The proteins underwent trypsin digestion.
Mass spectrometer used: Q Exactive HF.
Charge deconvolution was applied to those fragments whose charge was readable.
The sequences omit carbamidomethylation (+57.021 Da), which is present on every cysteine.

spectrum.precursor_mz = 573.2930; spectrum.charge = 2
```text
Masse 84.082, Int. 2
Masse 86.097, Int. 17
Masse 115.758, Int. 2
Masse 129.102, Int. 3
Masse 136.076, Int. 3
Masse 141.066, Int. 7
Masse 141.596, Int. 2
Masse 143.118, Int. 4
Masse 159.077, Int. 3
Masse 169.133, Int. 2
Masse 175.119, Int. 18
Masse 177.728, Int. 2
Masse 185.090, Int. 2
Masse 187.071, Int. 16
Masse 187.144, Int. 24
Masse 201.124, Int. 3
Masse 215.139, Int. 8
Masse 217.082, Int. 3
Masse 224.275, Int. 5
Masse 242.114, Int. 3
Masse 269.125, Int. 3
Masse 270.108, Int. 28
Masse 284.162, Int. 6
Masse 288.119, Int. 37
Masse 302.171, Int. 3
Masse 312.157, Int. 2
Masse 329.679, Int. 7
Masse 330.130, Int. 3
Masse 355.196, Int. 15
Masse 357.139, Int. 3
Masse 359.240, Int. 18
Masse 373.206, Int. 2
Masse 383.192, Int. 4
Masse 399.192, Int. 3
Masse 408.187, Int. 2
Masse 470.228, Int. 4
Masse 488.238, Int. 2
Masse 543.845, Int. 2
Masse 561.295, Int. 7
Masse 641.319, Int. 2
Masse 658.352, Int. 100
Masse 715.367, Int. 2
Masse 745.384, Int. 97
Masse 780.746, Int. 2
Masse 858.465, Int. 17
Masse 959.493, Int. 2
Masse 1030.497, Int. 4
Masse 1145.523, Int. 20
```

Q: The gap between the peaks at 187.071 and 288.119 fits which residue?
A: The gap amounts to 101.048; the matching residue is threonine (T) at residue mass 101.048.

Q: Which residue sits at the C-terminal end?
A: Arginine, symbol R.

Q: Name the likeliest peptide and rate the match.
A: ADTLSPSDLAR
Confidence: almost certain, 99%
Lower-ranked matches: none

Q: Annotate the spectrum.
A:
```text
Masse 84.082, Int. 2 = ?
Masse 86.097, Int. 17 = Imm-L/I
Masse 115.758, Int. 2 = ?
Masse 129.102, Int. 3 = ?
Masse 136.076, Int. 3 = ?
Masse 141.066, Int. 7 = ?
Masse 141.596, Int. 2 = ?
Masse 143.118, Int. 4 = ?
Masse 159.077, Int. 3 = a(2)
Masse 169.133, Int. 2 = ?
Masse 175.119, Int. 18 = y(1)
Masse 177.728, Int. 2 = ?
Masse 185.090, Int. 2 = int SP
Masse 187.071, Int. 16 = b(2)
Masse 187.144, Int. 24 = int TL-CO
Masse 201.124, Int. 3 = int LS
Masse 215.139, Int. 8 = int TL
Masse 217.082, Int. 3 = int DT
Masse 224.275, Int. 5 = ?
Masse 242.114, Int. 3 = ?
Masse 269.125, Int. 3 = ?
Masse 270.108, Int. 28 = b(3)-H2O
Masse 284.162, Int. 6 = int TLS-H2O
Masse 288.119, Int. 37 = b(3)
Masse 302.171, Int. 3 = int TLS
Masse 312.157, Int. 2 = ?
Masse 329.679, Int. 7 = y(6) 2+
Masse 330.130, Int. 3 = ?
Masse 355.196, Int. 15 = ?
Masse 357.139, Int. 3 = ?
Masse 359.240, Int. 18 = y(3)
Masse 373.206, Int. 2 = ?
Masse 383.192, Int. 4 = b(4)-H2O
Masse 399.192, Int. 3 = ?
Masse 408.187, Int. 2 = ?
Masse 470.228, Int. 4 = b(5)-H2O
Masse 488.238, Int. 2 = b(5)
Masse 543.845, Int. 2 = ?
Masse 561.295, Int. 7 = y(5)
Masse 641.319, Int. 2 = y(6)-NH3
Masse 658.352, Int. 100 = y(6)
Masse 715.367, Int. 2 = ?
Masse 745.384, Int. 97 = y(7)
Masse 780.746, Int. 2 = ?
Masse 858.465, Int. 17 = y(8)
Masse 959.493, Int. 2 = ?
Masse 1030.497, Int. 4 = ?
Masse 1145.523, Int. 20 = ?
```

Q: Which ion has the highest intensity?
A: The identity of the m/z 658.352 peak is y(6): the last 6 residues (PSDLAR), charge 1+.